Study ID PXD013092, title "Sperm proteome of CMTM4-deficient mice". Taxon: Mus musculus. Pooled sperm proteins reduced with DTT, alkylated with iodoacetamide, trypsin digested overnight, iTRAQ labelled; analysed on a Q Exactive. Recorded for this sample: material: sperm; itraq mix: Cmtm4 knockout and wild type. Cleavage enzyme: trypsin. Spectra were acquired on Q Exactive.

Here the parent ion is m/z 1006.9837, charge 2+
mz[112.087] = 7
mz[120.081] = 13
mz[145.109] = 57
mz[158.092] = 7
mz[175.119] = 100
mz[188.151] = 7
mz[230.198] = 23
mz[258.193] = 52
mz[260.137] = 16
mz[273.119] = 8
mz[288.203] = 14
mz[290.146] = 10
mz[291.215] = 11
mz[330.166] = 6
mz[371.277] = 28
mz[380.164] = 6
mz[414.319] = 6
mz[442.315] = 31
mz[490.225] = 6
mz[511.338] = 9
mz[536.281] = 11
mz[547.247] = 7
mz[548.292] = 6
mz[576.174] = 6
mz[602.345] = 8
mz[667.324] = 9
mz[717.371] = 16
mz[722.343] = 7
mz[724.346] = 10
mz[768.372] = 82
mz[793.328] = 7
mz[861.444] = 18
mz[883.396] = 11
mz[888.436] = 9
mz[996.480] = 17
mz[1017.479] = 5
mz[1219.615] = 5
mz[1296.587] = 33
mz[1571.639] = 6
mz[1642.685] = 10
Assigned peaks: 175.12 y(1), 290.15 y(2), 536.28 y(4), 667.32 y(5), 768.37 y(6), 883.40 y(7), 996.48 y(8), 1296.59 y(11), 1571.64 y(13), 1642.69 y(14), 258.19 b(1), 371.28 b(2), 442.32 b(3), 602.35 b(4), 717.37 b(5), 888.44 b(7), 1017.48 b(8), 158.09 y(1)-NH3, 273.12 y(2)-NH3, 230.20 a(1), 414.32 a(3), 330.17 IDT internal, 380.16 TMF internal, 112.09 imm. R-NH3, 120.08 imm. F, 145.11 cleaved tag
Putative IDs: {"(+144.10)-LLAC(+57.02)DGNEIDTMFVDR": 0.99}
Modifications: an iTRAQ 4-plex tag on the N-terminus and carbamidomethylation on C4; Elemental formula: C82[13C]3H137N22[15N]O29S2; Theoretical neutral mass: 2011.9465 Da; Precursor mass error: +3.2 ppm; Explained intensity: 82%; From protein: Phosphatidylserine lipase ABHD16A (Abhd16a, Q9Z1Q2); Location: 255-270; Species: Mus musculus; Order not fixed by the main ion series: G6-N7, F13-V14